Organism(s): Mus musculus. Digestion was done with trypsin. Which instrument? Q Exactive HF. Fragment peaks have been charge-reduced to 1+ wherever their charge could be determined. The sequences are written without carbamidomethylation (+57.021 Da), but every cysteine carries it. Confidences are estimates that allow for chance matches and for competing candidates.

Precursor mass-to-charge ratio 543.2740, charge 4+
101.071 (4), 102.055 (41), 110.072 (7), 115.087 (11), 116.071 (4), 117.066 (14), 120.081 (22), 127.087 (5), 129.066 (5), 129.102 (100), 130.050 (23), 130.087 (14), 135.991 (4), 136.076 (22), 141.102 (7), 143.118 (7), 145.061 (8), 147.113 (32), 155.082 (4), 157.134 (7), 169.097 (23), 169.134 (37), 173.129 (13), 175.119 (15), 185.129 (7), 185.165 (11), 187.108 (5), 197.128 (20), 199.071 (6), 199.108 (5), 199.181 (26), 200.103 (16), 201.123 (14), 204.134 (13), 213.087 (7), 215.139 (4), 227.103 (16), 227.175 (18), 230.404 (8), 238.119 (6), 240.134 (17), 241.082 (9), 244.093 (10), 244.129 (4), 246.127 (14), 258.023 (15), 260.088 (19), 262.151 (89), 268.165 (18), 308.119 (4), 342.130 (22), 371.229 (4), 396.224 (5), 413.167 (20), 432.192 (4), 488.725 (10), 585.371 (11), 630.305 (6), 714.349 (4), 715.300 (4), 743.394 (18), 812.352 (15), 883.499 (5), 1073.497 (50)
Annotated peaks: {"175.119": "y1", "262.151": "y2", "488.725": "y9²⁺", "1073.497": "y10", "714.349": "y14²⁺", "145.061": "b2", "260.088": "b3", "630.305": "b6", "743.394": "b7", "117.066": "a2", "371.229": "int(LEK)", "102.055": "Imm-E"}
Assignment: SGDLEKLPASVPPSGSDRDSR 90%
PTMs: none; Monoisotopic mass: 2169.0662 Da; Mass error: +0.3 ppm; Matched intensity: 28%; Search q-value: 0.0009; Source protein: Splicing factor, arginine/serine-rich 19 (Scaf1, Q5U4C3); Residues: 618-638; Organism: Mus musculus